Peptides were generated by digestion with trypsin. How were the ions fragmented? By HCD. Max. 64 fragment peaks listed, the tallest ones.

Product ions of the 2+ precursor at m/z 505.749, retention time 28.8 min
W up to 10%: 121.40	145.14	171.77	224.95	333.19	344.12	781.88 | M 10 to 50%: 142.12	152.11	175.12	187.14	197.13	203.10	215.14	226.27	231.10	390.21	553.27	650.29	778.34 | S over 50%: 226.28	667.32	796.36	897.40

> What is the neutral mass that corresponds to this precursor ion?
1009.483 Da [(m/z − 1.00728) × 2].

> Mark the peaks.
y1 = 175.12; a2 = 187.14; b2-H2O = 197.13; int. TE-CO = 203.10; b2 = 215.14; int. TE = 231.10; y3 = 333.19; y4 = 390.21; y5 = 553.27; y6-NH3 = 650.29; y6 = 667.32; y7-H2O = 778.34; y7 = 796.36; y8 = 897.40

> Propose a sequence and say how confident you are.
LTENYGASR, very strong

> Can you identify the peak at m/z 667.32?
m/z 667.32 represents y6, namely the last 6 residues (NYGASR), charge 1+.